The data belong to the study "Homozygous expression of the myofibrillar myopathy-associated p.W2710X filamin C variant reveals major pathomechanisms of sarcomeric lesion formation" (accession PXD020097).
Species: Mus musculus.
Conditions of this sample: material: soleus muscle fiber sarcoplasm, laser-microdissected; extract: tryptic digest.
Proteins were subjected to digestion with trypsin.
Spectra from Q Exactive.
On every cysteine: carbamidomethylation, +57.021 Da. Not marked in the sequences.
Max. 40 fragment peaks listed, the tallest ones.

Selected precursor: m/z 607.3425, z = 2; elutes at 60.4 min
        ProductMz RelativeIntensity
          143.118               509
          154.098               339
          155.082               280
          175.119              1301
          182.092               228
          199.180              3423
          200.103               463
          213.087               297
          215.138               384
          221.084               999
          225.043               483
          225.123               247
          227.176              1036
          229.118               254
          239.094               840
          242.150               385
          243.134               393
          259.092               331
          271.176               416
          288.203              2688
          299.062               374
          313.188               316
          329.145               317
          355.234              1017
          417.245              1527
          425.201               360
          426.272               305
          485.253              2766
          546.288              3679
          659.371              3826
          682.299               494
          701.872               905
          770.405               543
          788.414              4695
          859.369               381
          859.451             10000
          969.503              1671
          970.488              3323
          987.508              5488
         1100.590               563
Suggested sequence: LLQAEIEELR
Confidence in the match: 0.50
Other contenders: LLQAELEELR - 0.50
Measured neutral mass: 1212.670 Da
Annotation, assuming the first:
859.451 → y7
987.508 → y8
788.414 → y6
659.371 → y5
546.288 → y4
199.180 → a2
970.488 → y8-NH3
485.253 → y8-H2O^2+
288.203 → y2
969.503 → y8-H2O
417.245 → y3
175.119 → y1
227.176 → b2
355.234 → b3
1100.590 → y9
770.405 → y6-H2O
200.103 → internal-QA
271.176 → y2-NH3
243.134 → internal-EI
242.150 → internal-LQ
215.138 → internal-EI-CO
259.092 → internal-EE
329.145 → internal-QAE
313.188 → internal-LQA
426.272 → b4
225.123 → internal-EI-H2O